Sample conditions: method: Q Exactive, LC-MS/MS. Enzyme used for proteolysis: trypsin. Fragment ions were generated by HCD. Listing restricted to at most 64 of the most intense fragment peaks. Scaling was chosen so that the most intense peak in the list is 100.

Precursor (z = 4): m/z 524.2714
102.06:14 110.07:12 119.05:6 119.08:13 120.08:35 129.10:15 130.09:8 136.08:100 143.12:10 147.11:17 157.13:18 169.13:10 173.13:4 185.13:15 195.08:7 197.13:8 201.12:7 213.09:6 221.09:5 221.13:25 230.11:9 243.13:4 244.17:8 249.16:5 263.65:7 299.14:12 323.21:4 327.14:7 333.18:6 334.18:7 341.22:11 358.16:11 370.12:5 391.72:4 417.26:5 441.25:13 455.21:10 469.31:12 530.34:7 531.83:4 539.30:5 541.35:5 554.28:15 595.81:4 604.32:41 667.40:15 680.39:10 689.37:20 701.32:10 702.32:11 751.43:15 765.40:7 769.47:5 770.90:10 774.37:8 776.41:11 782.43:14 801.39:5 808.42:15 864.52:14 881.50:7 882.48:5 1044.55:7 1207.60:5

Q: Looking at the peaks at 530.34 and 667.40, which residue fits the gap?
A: They sit 137.06 apart, and that matches histidine (H) (residue mass 137.06).

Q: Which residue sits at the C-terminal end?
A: Residue: lysine (K).

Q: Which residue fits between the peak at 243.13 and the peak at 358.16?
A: Here the gap is 115.03, a match for aspartate (D) with its residue mass of 115.03.

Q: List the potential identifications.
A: {"IEDPVYGIYYVDHINRK": "firm, 99%"}

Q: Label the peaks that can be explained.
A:
147.11 y1 +K
417.26 y3 +NR
530.34 y4 +I
667.40 y5 +H
782.43 y6 +D
391.72 y6++
881.50 y7 +V
441.25 y7++
1044.55 y8 +Y
604.32 y9++ +Y
689.37 y11++ +GI
770.90 y12++ +Y
243.13 b2 +IE
358.16 b3 +D
455.21 b4 +P
554.28 b5 +V
774.37 b7 +YG
129.10 y1-H2O
130.09 y1-NH3
765.40 y6-NH3
595.81 y9-NH3++
169.13 int PV-CO
197.13 int PV
213.09 int DP
221.09 int YG
299.14 int YY-CO
327.14 int YY
334.18 int YGI
102.06 immonium E
110.07 immonium H
136.08 immonium Y

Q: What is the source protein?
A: Membrane-associated guanylate kinase, WW and PDZ domain-containing protein 1 (MAGI1, Q96QZ7), residues 368 to 384.

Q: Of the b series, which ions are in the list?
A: b2, b3, b4, b5 and b7.